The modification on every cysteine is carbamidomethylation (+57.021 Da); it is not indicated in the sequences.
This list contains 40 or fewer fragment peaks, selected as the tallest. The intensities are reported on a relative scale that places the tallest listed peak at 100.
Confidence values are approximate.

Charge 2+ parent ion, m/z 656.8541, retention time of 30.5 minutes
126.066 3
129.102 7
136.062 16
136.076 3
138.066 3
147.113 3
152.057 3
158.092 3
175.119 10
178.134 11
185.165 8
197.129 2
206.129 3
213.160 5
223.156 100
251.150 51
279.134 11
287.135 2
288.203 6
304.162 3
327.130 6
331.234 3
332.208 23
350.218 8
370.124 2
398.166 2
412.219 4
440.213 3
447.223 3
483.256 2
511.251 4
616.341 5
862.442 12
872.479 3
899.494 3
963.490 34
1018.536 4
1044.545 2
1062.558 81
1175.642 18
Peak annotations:
immonium Y: 136.076
int IV-CO: 185.165
int IV: 213.160
a2: 223.156
b2: 251.150
y2: 279.134
b3-H2O: 332.208
b3: 350.218
y4: 447.223
y8: 862.442
y9: 963.490
y10-H2O: 1044.545
y10: 1062.558
y11: 1175.642
Top hit: HIVTGTTRPAPY
Confidence: near certain, 99%
Competing matches: none found
Mass error: +0.1 ppm
Intensity explained: 76%
Bond coverage: 6 of 11
Taxon: Homo sapiens
Order not shown by the fragments: G5-R8, P9-A10, P11-Y12

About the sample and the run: The sample originates from Homo sapiens. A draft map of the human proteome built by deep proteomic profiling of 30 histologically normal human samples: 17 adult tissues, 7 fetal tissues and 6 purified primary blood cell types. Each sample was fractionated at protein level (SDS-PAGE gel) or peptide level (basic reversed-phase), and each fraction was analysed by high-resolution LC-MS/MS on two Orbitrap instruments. Recorded for this sample: clinical group: histologically normal; time: fetal; material: liver; extract: basic reversed-phase peptide fractionation; method: basic reversed-phase fractionation, LTQ Orbitrap Elite; fraction: 16. Peptide fragmentation: HCD.